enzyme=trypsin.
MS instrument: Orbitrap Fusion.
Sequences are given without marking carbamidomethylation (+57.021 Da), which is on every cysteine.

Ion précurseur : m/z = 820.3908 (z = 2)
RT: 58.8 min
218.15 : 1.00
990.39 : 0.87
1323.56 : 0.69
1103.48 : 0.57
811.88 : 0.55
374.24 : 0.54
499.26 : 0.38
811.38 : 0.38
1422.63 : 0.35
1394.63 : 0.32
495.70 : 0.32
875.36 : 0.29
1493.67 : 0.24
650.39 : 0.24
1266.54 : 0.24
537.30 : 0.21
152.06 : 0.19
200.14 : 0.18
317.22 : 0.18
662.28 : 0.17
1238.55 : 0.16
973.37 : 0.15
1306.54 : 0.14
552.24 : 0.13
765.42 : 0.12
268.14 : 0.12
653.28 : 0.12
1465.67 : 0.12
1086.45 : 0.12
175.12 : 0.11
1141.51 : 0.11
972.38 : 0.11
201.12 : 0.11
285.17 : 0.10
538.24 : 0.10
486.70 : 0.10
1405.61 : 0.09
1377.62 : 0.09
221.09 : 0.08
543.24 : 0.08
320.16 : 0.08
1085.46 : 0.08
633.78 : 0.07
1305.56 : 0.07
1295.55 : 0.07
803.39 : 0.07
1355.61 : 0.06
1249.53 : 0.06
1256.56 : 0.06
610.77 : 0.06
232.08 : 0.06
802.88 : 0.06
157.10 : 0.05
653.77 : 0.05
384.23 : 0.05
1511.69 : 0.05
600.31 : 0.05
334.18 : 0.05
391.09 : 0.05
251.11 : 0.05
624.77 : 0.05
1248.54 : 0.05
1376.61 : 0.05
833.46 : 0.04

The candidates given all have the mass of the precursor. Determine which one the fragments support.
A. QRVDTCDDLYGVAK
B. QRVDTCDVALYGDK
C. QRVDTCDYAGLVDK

Selected: A, QRVDTCDDLYGVAK.

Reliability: 99%
Fragment assignments: 157.10 is int GV, 200.14 is y(2)-H2O, 201.12 is y(2)-NH3, 218.15 is y(2), 221.09 is int YG, 268.14 is b(2)-NH3, 285.17 is b(2), 317.22 is y(3), 320.16 is int YGV, 334.18 is int LYG, 374.24 is y(4), 384.23 is b(3), 391.09 is int CDD, 486.70 is b(8)-H2O^2, 495.70 is b(8)^2, 499.26 is b(4), 537.30 is y(5), 543.24 is b(9)-H2O^2, 552.24 is b(9)^2, 600.31 is b(5), 624.77 is b(10)-H2O^2, 633.78 is b(10)^2, 650.39 is y(6), 653.28 is b(11)-H2O^2, 653.77 is b(11)-NH3^2, 662.28 is b(11)^2, 765.42 is y(7), 811.38 is parent-H2O^2, 811.88 is parent-NH3^2, 875.36 is b(7), 972.38 is b(8)-H2O, 973.37 is b(8)-NH3, 990.39 is b(8), 1085.46 is b(9)-H2O, 1086.45 is b(9)-NH3, 1103.48 is b(9), 1141.51 is y(10), 1238.55 is a(10), 1248.54 is b(10)-H2O, 1249.53 is b(10)-H2O+i, 1256.56 is y(11), 1266.54 is b(10), 1305.56 is b(11)-H2O, 1306.54 is b(11)-NH3, 1323.56 is b(11), 1355.61 is y(12), 1394.63 is a(12), 1405.61 is b(12)-NH3, 1422.63 is b(12), 1465.67 is a(13), 1493.67 is b(13)